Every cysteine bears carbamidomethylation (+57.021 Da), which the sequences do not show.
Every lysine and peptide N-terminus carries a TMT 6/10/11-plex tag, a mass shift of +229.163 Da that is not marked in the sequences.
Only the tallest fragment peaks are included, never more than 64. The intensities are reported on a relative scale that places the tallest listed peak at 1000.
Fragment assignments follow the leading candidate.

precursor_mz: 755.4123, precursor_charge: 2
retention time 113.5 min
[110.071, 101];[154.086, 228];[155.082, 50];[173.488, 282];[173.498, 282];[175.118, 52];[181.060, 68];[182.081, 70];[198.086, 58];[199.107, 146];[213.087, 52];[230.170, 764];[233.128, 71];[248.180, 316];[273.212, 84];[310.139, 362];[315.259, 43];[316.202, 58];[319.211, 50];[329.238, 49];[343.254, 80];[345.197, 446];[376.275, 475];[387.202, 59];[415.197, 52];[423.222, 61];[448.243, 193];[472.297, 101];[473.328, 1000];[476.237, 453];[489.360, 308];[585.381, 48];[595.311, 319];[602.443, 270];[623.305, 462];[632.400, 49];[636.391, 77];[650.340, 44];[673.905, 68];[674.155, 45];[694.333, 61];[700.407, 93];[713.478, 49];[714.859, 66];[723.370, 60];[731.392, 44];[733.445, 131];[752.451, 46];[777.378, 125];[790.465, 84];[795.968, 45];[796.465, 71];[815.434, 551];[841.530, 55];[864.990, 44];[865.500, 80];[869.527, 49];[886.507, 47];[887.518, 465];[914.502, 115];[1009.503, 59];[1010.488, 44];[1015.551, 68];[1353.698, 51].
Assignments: 376.275 -> y1, 473.328 -> y2, 636.391 -> y3, 733.445 -> y4, 790.465 -> y5, 887.518 -> y6, 345.197 -> b1, 476.237 -> b2, 623.305 -> b3, 777.378 -> b5, 448.243 -> a2, 595.311 -> a3, 155.082 -> int. PG, 415.197 -> int. PGPY, 230.170 -> whole tag
Peptide matches:
- DMFPGPYPK, 99%
Molecular formula: C66[13C]8H110N12[15N]2O17S
Matched intensity: 49%
Cleavages seen: 8 of 8
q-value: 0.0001
Residues the ladder does not order: none

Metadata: The sample derives from Sus scrofa domesticus. Sample details: strain: Large White; material: myocardial tissue. Proteins were subjected to digestion with trypsin. Run on Orbitrap Fusion, fragmented with HCD.